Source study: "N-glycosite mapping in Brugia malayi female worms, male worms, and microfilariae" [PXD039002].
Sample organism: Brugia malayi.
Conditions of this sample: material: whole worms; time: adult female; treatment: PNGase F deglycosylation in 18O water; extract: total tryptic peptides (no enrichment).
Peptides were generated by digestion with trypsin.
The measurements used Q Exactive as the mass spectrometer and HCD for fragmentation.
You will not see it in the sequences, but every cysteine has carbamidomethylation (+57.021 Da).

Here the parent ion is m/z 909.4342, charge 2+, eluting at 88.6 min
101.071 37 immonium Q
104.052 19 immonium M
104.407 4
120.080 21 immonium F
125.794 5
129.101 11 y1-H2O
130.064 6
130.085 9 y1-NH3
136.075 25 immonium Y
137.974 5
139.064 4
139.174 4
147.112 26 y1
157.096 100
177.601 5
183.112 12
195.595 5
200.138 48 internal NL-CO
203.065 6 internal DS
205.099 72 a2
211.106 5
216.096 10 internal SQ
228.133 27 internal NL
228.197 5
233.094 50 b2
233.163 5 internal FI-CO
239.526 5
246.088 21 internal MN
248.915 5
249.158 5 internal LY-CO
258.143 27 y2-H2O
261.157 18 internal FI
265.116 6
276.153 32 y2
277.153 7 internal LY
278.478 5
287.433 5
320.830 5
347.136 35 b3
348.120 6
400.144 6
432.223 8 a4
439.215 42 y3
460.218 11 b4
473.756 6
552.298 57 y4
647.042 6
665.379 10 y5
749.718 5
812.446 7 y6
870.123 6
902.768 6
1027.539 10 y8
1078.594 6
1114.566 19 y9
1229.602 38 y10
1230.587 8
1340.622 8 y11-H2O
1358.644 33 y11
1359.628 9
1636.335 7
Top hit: TMNLEDSSQFILYEK
Probability: 99%
Modified residues: none; Calculated monoisotopic mass: 1816.8553 Da; Protein: Calcium-transporting ATPase (bma-sca-1, A0A0I9R347); Taxon: Brugia malayi; Measured neutral mass: 1816.854 Da; Order not shown by the fragments: T1-M2, S8-Q9